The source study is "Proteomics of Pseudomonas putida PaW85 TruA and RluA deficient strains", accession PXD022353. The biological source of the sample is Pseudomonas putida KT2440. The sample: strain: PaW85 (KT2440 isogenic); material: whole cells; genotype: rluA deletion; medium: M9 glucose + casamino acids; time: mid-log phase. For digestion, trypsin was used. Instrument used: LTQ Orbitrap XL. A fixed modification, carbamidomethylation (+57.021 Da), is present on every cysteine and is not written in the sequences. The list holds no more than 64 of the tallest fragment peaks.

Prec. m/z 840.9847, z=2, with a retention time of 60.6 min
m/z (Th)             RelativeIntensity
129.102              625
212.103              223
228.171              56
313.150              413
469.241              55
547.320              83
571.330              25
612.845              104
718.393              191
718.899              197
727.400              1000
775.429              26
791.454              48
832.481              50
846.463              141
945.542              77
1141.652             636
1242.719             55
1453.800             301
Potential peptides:
1. VKPNTPVVAIDTNGKK - near certain
Modified residues: none; Error: -1.3 ppm; Matched intensity: 99%; Backbone bonds with an ion: 8 of 15; Protein's organism: Pseudomonas putida; Precursor neutral mass: 1679.955 Da; Stretches of unproven order: P3-N4, P6-V7, I10-D11, T12-K16
Marked peaks: y1-H2O 129.10; int PN 212.10; b2 228.17; int PNT 313.15; y5 547.32; y11^2 571.33; y12-H2O^2 612.85; y14-H2O^2 718.39; y14-NH3^2 718.90; y14^2 727.40; y7 775.43; y15^2 791.45; p-NH3^2 832.48; y8 846.46; y9 945.54; y11 1141.65; y12 1242.72; y14 1453.80